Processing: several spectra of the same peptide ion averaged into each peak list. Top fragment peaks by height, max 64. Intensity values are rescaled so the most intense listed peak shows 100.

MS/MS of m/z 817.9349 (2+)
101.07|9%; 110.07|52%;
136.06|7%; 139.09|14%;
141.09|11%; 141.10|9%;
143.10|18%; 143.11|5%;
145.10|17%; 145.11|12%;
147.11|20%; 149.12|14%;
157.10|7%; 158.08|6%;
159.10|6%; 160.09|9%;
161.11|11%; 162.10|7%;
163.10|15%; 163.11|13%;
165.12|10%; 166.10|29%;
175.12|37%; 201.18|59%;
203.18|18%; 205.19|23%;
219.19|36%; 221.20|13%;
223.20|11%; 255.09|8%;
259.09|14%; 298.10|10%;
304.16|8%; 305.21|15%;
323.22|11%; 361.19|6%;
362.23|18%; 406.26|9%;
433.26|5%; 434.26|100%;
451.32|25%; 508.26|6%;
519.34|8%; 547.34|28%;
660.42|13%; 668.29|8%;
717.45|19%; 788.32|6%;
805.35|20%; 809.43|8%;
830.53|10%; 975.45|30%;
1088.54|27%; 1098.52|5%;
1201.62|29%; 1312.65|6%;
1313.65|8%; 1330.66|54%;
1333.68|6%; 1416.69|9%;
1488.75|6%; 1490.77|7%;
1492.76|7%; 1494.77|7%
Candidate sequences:
  (itraq8)-EILGIHC(cam)FGER - high
Explained intensity: 43%
Backbone bonds with an ion: 10 of 10
From protein: Soluble pyridine nucleotide transhydrogenase (sthA, P27306)
Location: 406-416
Fragment annotation: 110.07 [H immonium]; 175.12 [y1]; 298.10 [int HC(cam)]; 304.16 [y2]; 305.21 [intact tag]; 361.19 [y3]; 406.26 [a1]; 434.26 [b1]; 508.26 [y4]; 519.34 [a2]; 547.34 [b2]; 660.42 [b3]; 668.29 [y5]; 717.45 [b4]; 788.32 [y6-NH3]; 805.35 [y6]; 809.43 [parent-NH3++]; 830.53 [b5]; 975.45 [y8]; 1088.54 [y9]; 1201.62 [y10]

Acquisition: The sample analysed here came from Escherichia coli. Acquired with HCD fragmentation.